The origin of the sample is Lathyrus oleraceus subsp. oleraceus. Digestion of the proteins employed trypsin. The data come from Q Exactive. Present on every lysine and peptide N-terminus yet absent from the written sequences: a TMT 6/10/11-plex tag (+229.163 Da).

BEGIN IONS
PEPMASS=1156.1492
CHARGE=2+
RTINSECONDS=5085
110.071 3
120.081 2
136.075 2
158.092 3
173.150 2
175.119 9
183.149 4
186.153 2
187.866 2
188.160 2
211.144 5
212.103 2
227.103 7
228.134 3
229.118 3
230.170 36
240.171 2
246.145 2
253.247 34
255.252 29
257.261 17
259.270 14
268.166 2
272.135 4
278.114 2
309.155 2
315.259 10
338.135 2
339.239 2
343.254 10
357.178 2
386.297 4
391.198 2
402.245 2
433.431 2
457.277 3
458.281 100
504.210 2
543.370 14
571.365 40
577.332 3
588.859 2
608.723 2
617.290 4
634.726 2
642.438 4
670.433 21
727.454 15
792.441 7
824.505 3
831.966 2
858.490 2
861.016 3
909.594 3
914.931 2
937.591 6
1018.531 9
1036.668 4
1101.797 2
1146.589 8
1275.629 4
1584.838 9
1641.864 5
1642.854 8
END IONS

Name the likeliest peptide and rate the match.
LDLVGPIVEQPEYNLLNR
How sure: confident

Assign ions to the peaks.
175.119 -> y1 | 402.245 -> y3 | 792.441 -> y6 | 1018.531 -> y8 | 1146.589 -> y9 | 1275.629 -> y10 | 1584.838 -> y13 | 1641.864 -> y14 | 343.254 -> b1 | 458.281 -> b2 | 571.365 -> b3 | 670.433 -> b4 | 727.454 -> b5 | 824.505 -> b6 | 937.591 -> b7 | 1036.668 -> b8 | 158.092 -> y1-17 | 272.135 -> y2-17 | 315.259 -> a1 | 543.370 -> a3 | 642.438 -> a4 | 909.594 -> a7 | 183.149 -> internal-PI-28 | 211.144 -> internal-PI | 227.103 -> internal-PE | 228.134 -> internal-NL | 229.118 -> internal-DL | 268.166 -> internal-GPI | 278.114 -> internal-YN | 357.178 -> internal-VEQ | 391.198 -> internal-YNL | 504.210 -> internal-PEYN | 617.290 -> internal-PEYNL | 136.075 -> immonium Y | 230.170 -> intact tag | 1642.854 -> y14+i

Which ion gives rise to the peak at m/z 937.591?
The peak at m/z 937.591 is the ion b7, which here means the first 7 residues (LDLVGPI), charge 1+.